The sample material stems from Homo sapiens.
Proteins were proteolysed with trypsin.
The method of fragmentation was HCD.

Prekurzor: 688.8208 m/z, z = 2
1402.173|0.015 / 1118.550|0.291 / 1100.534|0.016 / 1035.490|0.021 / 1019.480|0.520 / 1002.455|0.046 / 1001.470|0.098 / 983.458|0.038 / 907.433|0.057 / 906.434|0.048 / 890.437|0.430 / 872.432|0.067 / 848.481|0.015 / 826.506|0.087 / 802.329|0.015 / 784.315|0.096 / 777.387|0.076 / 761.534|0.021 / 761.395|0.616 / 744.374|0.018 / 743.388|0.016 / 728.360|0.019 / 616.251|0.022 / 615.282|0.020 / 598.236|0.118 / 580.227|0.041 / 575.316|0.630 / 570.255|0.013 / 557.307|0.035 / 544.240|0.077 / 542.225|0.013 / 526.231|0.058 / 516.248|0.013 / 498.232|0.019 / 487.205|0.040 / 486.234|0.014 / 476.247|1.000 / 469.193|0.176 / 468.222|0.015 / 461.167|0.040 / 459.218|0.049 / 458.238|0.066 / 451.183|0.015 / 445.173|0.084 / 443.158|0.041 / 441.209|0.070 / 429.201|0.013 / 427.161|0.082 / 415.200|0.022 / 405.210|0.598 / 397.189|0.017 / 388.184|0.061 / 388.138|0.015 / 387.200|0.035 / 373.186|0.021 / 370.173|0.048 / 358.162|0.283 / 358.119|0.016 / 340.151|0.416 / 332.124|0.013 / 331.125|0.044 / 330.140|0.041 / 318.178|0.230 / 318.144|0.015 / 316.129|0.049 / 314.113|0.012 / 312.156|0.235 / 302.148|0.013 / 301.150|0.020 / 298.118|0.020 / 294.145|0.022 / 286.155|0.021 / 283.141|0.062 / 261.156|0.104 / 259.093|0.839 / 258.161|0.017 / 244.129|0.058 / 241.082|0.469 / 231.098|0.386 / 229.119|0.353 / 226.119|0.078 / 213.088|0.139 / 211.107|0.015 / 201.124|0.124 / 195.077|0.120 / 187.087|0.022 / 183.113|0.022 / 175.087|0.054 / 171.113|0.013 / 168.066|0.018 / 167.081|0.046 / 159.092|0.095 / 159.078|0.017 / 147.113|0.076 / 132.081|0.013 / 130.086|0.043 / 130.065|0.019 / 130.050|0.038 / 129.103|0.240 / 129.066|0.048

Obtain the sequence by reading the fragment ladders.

The neutral mass calculated from the precursor m/z 688.8208 and charge 2+ is 1375.627 Da.

Stepping through the y ions from the C-terminus, beginning from water plus a proton (19.018):
y1 147.113: +128.095 = K
y2 261.156: +114.043 = N
y3 318.178: +57.022 = G
y4 405.210: +87.032 = S
y5 476.247: +71.037 = A
y6 575.316: +99.069 = V
y7 761.395: +186.079 = W
y8 890.437: +129.042 = E
y9 1019.480: +129.043 = E
y10 1118.550: +99.070 = V
Subtract the last y ion from the whole peptide (MH+): 258.08 = a gap consistent with E + E

The b ions, taken from the N-terminus, build up from a proton (1.007):
b2 259.093: +258.086 = a gap consistent with E + E
b3 358.162: +99.069 = V
b4 487.205: +129.043 = E
b5 616.251: +129.046 = E
b6 802.329: +186.078 = W

That gives (258.086 Da)VEEWVASGNK; these steps do not settle the rest.

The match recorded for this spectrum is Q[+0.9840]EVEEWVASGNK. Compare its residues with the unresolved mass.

The gap of 258.086 is Q[+0.9840]E, calculated 258.085.
Peptide mass: 1375.626 Da (calculated).

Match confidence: 0.99
Annotation:
476.247  y5
259.093  b2
575.316  y6
761.395  y7
405.210  y4
1019.480  y9
241.082  b2-H2O
890.437  y8
340.151  b3-H2O
231.098  a2
229.119  int(EV)
1118.550  y10
358.162  b3
129.103  y1-H2O
318.178  y3
469.193  b4-H2O
201.124  int(EV-CO)
598.236  b5-H2O
261.156  y2
1001.470  y9-H2O
784.315  b6-H2O
159.092  Imm-W
445.173  int(EEW)
427.161  int(EEW-H2O)
544.240  int(VEEW)
147.113  y1
872.432  y8-H2O
458.238  y5-H2O
388.184  y4-NH3
244.129  y2-NH3
316.129  int(EW)
459.218  y5-NH3
1002.455  y9-NH3
130.086  y1-NH3
330.140  int(ASGN)
487.205  b4
387.200  y4-H2O
557.307  y6-H2O
616.251  b5
415.200  int(EWV)
286.155  int(WV)
298.118  int(EW-H2O)
301.150  y3-NH3
744.374  y7-NH3
258.161  int(WV-CO)
159.078  int(AS)
397.189  int(EWV-H2O)
743.388  y7-H2O
1100.534  y10-H2O
802.329  b6
211.107  int(EV-H2O)
486.234  int(EWVA)
171.113  int(VA)